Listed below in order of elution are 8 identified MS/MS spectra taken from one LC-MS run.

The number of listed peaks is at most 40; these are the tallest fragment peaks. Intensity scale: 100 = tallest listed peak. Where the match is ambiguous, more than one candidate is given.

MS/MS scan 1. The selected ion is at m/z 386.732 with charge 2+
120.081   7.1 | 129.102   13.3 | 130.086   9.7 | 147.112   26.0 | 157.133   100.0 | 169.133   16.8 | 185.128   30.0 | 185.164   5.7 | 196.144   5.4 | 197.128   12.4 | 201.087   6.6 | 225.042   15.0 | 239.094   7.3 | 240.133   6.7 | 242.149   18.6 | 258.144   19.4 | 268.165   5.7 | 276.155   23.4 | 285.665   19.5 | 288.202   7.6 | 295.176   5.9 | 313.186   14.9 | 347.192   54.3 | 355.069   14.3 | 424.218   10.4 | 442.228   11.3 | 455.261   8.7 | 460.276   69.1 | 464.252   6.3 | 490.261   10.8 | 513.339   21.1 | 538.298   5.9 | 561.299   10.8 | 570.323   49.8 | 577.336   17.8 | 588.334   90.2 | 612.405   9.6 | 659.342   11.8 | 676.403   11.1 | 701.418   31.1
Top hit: ALQLAEK
Certainty: near certain
Alternatives: nothing close
Identified fragments:
| m/z | ion |
|---|---|
| 147.112 | y1+ |
| 276.155 | y2+ |
| 347.192 | y3+ |
| 460.276 | y4+ |
| 588.334 | y5+ |
| 701.418 | y6+ |
| 185.128 | b2+ |
| 313.186 | b3+ |
| 129.102 | y1-H2O+ |
| 130.086 | y1-NH3+ |
| 258.144 | y2-H2O+ |
| 570.323 | y5-H2O+ |
| 285.665 | y5-H2O++ |
| 295.176 | b3-H2O+ |
| 157.133 | a2+ |
| 201.087 | internal-AE |
| 242.149 | internal-LQ |
| 442.228 | internal-QLAE |

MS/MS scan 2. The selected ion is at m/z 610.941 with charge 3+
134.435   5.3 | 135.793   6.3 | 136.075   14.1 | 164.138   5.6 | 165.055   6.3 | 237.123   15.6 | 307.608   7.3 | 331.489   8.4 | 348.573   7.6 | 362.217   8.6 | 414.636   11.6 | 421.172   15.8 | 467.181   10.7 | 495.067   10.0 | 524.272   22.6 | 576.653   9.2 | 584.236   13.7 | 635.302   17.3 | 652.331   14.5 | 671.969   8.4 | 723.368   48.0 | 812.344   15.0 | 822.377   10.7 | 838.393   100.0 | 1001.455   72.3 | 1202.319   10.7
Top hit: TYSSYEVYDAQFTEK
Certainty: very likely
Alternatives: nothing close
Identified fragments:
| m/z | ion |
|---|---|
| 524.272 | y4+ |
| 652.331 | y5+ |
| 723.368 | y6+ |
| 838.393 | y7+ |
| 1001.455 | y8+ |
| 635.302 | y5-NH3+ |
| 421.172 | b4-H2O+ |
| 584.236 | b5-H2O+ |
| 812.344 | b7-H2O+ |
| 237.123 | a2+ |
| 467.181 | internal-SSYE |
| 136.075 | immonium Y |

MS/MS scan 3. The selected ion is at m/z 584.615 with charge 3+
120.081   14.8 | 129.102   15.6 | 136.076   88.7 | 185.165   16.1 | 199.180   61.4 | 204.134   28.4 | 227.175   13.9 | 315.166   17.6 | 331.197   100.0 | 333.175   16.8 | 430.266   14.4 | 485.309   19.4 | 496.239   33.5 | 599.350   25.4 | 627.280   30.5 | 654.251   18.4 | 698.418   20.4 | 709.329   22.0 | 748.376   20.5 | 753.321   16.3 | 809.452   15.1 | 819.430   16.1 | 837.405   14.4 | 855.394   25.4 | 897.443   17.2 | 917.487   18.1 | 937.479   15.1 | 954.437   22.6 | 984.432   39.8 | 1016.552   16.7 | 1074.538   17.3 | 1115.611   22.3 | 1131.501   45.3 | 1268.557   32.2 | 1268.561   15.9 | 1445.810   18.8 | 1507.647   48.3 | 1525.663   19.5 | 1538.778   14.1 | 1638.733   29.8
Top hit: LLQEHFEVEMYEGK
Certainty: near certain
Alternatives: nothing close
Identified fragments:
| m/z | ion |
|---|---|
| 204.134 | y2+ |
| 333.175 | y3+ |
| 496.239 | y4+ |
| 627.280 | y5+ |
| 855.394 | y7+ |
| 984.432 | y8+ |
| 1131.501 | y9+ |
| 1268.561 | y10+ |
| 1525.663 | y12+ |
| 1638.733 | y13+ |
| 227.175 | b2+ |
| 897.443 | b7+ |
| 129.102 | y1-H2O+ |
| 315.166 | y3-H2O+ |
| 1507.647 | y12-H2O+ |
| 199.180 | a2+ |
| 120.081 | immonium F |
| 136.076 | immonium Y |

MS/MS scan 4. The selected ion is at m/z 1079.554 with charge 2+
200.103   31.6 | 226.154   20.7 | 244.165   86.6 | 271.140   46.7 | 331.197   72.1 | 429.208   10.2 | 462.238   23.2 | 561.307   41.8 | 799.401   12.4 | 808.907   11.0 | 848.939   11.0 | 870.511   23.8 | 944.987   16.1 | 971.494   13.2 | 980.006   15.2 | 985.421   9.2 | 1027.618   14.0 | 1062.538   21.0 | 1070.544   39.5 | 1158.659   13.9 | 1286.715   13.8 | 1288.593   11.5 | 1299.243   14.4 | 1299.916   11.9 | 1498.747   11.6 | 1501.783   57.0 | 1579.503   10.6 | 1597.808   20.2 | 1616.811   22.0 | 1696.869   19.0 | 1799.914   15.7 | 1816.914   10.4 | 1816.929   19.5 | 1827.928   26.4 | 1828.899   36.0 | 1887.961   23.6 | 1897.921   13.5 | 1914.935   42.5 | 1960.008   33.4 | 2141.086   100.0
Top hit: AQAASLDSEQMRPLVVMSPK
Certainty: near certain
Alternatives: nothing close
Identified fragments:
| m/z | ion |
|---|---|
| 244.165 | y2+ |
| 331.197 | y3+ |
| 462.238 | y4+ |
| 561.307 | y5+ |
| 870.511 | y8+ |
| 1501.783 | y13+ |
| 1616.811 | y14+ |
| 808.907 | y14++ |
| 1816.929 | y16+ |
| 1887.961 | y17+ |
| 980.006 | y18++ |
| 200.103 | b2+ |
| 271.140 | b3+ |
| 429.208 | b5+ |
| 1288.593 | b12+ |
| 1597.808 | b15+ |
| 799.401 | b15++ |
| 1696.869 | b16+ |
| 848.939 | b16++ |
| 1914.935 | b18+ |
| 226.154 | y2-H2O+ |
| 1799.914 | y16-NH3+ |
| 971.494 | y18-NH3++ |
| 1897.921 | b18-NH3+ |
| 1070.544 | prec-H2O++ |

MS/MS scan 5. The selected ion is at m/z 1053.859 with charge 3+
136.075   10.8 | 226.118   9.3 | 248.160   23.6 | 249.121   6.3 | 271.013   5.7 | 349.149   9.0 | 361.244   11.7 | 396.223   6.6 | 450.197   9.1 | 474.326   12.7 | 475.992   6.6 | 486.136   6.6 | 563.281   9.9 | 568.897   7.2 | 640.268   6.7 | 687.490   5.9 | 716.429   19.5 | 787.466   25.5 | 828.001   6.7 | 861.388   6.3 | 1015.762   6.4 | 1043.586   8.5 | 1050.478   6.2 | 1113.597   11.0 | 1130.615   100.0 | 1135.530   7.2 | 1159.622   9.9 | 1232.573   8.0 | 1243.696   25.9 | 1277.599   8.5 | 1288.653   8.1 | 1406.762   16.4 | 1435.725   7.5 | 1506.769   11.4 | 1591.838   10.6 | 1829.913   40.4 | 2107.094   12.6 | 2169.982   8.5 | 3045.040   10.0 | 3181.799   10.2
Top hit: LNTYASVEGDNIQYGQYISQQANQLITK
Certainty: very likely
Alternatives: nothing close
Identified fragments:
| m/z | ion |
|---|---|
| 248.160 | y2+ |
| 361.244 | y3+ |
| 474.326 | y4+ |
| 716.429 | y6+ |
| 787.466 | y7+ |
| 1043.586 | y9+ |
| 1130.615 | y10+ |
| 1243.696 | y11+ |
| 1406.762 | y12+ |
| 1591.838 | y14+ |
| 563.281 | b5+ |
| 1050.478 | b10+ |
| 1277.599 | b12+ |
| 1113.597 | y10-NH3+ |
| 349.149 | internal-QYG |
| 450.197 | internal-NTYA |
| 136.075 | immonium Y |

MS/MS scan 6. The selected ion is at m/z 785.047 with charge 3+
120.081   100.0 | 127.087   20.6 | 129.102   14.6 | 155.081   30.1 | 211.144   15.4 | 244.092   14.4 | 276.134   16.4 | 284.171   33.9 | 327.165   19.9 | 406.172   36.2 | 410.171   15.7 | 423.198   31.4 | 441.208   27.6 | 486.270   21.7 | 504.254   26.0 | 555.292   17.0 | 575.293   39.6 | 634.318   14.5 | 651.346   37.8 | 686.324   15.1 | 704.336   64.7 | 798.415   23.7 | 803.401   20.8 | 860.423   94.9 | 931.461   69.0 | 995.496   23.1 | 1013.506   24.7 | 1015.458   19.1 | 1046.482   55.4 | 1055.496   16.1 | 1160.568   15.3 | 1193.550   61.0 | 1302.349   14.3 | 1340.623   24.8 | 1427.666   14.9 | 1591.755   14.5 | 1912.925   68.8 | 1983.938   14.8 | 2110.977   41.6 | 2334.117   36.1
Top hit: GPATNPLFQSFFDAGVEAGYHK
Certainty: near certain
Alternatives: nothing close
Identified fragments:
| m/z | ion |
|---|---|
| 284.171 | y2+ |
| 504.254 | y4+ |
| 575.293 | y5+ |
| 704.336 | y6+ |
| 803.401 | y7+ |
| 860.423 | y8+ |
| 931.461 | y9+ |
| 1046.482 | y10+ |
| 1193.550 | y11+ |
| 1340.623 | y12+ |
| 1427.666 | y13+ |
| 1912.925 | y17+ |
| 155.081 | b2+ |
| 327.165 | b4+ |
| 441.208 | b5+ |
| 651.346 | b7+ |
| 798.415 | b8+ |
| 1013.506 | b10+ |
| 1160.568 | b11+ |
| 129.102 | y1-H2O+ |
| 686.324 | y6-H2O+ |
| 2110.977 | y19-NH3+ |
| 1055.496 | y19-H2O++ |
| 423.198 | b5-H2O+ |
| 634.318 | b7-NH3+ |
| 995.496 | b10-H2O+ |
| 127.087 | a2+ |
| 211.144 | internal-PL |
| 244.092 | internal-DAG |
| 276.134 | internal-FQ |
| 410.171 | internal-FFD |
| 486.270 | internal-PLFQ |
| 120.081 | immonium F |

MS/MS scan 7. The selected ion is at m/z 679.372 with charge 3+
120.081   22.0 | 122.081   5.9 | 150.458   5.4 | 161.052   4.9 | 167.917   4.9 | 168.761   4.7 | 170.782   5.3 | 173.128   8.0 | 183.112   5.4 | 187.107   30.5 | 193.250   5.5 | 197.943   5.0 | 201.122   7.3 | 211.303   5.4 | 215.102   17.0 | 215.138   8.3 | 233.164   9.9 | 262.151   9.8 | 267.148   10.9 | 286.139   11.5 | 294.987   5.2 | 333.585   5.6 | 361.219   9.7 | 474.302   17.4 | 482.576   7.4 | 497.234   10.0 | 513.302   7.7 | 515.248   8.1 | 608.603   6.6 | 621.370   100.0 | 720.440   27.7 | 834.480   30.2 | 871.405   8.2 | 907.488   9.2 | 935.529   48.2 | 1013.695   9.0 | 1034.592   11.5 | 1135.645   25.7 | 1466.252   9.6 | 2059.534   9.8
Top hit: DVAQTISSVTVTNVFIVSR
Certainty: near certain
Alternatives: nothing close
Identified fragments:
| m/z | ion |
|---|---|
| 262.151 | y2+ |
| 361.219 | y3+ |
| 474.302 | y4+ |
| 621.370 | y5+ |
| 720.440 | y6+ |
| 834.480 | y7+ |
| 935.529 | y8+ |
| 1034.592 | y9+ |
| 1135.645 | y10+ |
| 215.102 | b2+ |
| 286.139 | b3+ |
| 515.248 | b5+ |
| 497.234 | b5-H2O+ |
| 187.107 | a2+ |
| 173.128 | internal-IS-CO |
| 183.112 | internal-IS-H2O |
| 201.122 | internal-IS |
| 215.138 | internal-TI |
| 120.081 | immonium F |

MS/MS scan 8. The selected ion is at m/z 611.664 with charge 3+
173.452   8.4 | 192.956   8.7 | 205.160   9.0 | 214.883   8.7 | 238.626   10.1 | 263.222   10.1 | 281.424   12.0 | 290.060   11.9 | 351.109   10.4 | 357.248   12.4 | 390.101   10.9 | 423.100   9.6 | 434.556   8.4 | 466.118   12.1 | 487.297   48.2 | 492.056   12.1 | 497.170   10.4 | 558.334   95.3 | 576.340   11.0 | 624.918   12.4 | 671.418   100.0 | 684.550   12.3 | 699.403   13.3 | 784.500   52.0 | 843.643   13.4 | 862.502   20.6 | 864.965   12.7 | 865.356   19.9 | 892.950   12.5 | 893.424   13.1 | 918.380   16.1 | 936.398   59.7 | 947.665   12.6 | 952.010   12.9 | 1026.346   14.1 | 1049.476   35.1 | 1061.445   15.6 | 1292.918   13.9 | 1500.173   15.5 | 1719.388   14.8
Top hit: LQTEDYDAIILAAAGLR
Certainty: very likely
Alternatives: nothing close
Identified fragments:
| m/z | ion |
|---|---|
| 487.297 | y5+ |
| 558.334 | y6+ |
| 671.418 | y7+ |
| 784.500 | y8+ |
| 865.356 | b7+ |
| 936.398 | b8+ |
| 1049.476 | b9+ |
| 918.380 | b8-H2O+ |

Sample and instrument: This sample is of Staphylococcus aureus origin. Sample conditions: extract: insoluble protein fraction, trypsin digest. The proteins had been digested by trypsin. Acquired on Q Exactive.